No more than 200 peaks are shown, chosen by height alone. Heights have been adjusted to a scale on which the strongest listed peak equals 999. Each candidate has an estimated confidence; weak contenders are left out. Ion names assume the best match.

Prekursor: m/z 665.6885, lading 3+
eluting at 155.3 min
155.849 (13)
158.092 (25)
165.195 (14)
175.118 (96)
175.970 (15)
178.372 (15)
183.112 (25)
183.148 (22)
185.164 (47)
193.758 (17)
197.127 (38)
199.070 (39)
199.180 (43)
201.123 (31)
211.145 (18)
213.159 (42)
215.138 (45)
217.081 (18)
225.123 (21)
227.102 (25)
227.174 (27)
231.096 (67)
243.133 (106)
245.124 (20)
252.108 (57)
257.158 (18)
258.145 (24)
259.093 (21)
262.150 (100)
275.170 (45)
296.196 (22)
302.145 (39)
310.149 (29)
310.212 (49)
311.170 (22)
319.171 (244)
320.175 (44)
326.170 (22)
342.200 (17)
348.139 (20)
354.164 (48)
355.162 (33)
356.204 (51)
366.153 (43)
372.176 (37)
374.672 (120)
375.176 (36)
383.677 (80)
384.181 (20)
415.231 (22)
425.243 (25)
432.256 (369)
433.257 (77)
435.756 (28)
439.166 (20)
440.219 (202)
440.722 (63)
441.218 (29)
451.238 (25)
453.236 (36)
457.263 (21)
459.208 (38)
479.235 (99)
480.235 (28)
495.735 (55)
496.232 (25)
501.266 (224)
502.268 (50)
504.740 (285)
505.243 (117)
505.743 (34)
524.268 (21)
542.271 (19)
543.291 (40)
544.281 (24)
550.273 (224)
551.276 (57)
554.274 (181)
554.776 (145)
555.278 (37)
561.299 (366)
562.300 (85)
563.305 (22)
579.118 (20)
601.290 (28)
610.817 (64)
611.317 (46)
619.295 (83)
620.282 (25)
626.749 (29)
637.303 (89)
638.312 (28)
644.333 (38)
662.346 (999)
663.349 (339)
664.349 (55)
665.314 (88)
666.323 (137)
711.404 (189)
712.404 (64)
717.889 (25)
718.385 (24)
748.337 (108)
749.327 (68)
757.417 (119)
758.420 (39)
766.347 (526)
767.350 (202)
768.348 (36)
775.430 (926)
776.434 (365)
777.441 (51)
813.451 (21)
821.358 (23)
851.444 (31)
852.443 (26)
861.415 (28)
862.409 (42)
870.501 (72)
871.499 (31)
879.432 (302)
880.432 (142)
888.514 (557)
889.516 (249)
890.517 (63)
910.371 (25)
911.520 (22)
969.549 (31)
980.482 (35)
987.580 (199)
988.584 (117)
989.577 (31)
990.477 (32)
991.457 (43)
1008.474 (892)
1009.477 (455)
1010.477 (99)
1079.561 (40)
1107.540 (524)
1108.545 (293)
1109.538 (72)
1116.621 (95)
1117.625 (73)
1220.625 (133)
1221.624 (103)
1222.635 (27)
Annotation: y1 +R at 175.118; y2 +S at 262.150; y3 +G at 319.171; y4 +I at 432.256; y5 +E at 561.299; y6 +T at 662.346; y7 +L at 775.430; y8 +L at 888.514; y9 +V at 987.580; y10 +E at 1116.621; b2 +HN at 252.108; b3 +N at 366.153; b4 +L at 479.235; b5 +A at 550.273; b6 +S at 637.303; b7 +E at 766.347; b7 2+ at 383.677; b8 +L at 879.432; b8 2+ at 440.219; b9 +E at 1008.474; b9 2+ at 504.740; b10 +V at 1107.540; b10 2+ at 554.274; b11 +L at 1220.625; b11 2+ at 610.817; b13 2+ +LT at 717.889; y1-NH3 at 158.092; y2-NH3 at 245.124; y3-NH3 at 302.145; y4-NH3 at 415.231; y5-H2O at 543.291; y6-H2O at 644.333; y7-H2O at 757.417; y8-H2O at 870.501; y8-H2O 2+ at 435.756; b3-H2O at 348.139; b6-H2O at 619.295; b6-NH3 at 620.282; b6-H2O 2+ at 310.149; b7-H2O at 748.337; b7-NH3 at 749.327; b7-H2O 2+ at 374.672; b8-H2O at 861.415; b8-NH3 at 862.409; b9-H2O 2+ at 495.735; a4 at 451.238; a9 at 980.482; VL-CO internal at 185.164; LT-H2O internal at 197.127; SE-H2O internal at 199.070; LL-CO internal at 199.180; VL internal at 213.159; LT internal at 215.138; SE internal at 217.081; EL-H2O internal at 225.123; LL internal at 227.174; TE internal at 231.096; EL internal at 243.133; IGS internal at 258.145; LEV internal at 342.200; ELE-H2O internal at 354.164; ELE internal at 372.176; LLTE internal at 457.263; SELE internal at 459.208; y3 iso1 at 320.175; b7-H2O 2+ iso1 at 375.176; b7 2+ iso1 at 384.181; y4 iso1 at 433.257; b8 2+ iso1 at 440.722; b4 iso1 at 480.235; b9-H2O 2+ iso1 at 496.232; b9 2+ iso1 at 505.243; b9 2+ iso2 at 505.743; b5 iso1 at 551.276; b10 2+ iso1 at 554.776; b10 2+ iso2 at 555.278; y5 iso1 at 562.300; y5 iso2 at 563.305; b11 2+ iso1 at 611.317; b6 iso1 at 638.312; y6 iso1 at 663.349; y6 iso2 at 664.349; b13 2+ iso1 at 718.385; y7-H2O iso1 at 758.420; b7 iso1 at 767.350; b7 iso2 at 768.348; y7 iso1 at 776.434; y7 iso2 at 777.441; y8-H2O iso1 at 871.499; b8 iso1 at 880.432; y8 iso1 at 889.516; y8 iso2 at 890.517; y9 iso1 at 988.584; b9 iso1 at 1009.477; b9 iso2 at 1010.477; b10 iso1 at 1108.545; y10 iso1 at 1117.625; b11 iso1 at 1221.624; b11 iso2 at 1222.635
Proposed peptides:
1) HNNLASELEVLLTEIGSR [0.99]
Modified residues: none
Formula: C85H143N25O30
Monoisotopic mass: 1994.0433 Da
Precursor error: +0.2 ppm
Share of listed intensity explained: 87%
Bond coverage: 16 of 17
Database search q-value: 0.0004
Residues whose order the peaks leave open: H1-N2

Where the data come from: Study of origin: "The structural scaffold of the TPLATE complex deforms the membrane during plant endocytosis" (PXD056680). The sample was sourced from Arabidopsis thaliana. Proteolysis was carried out with trypsin.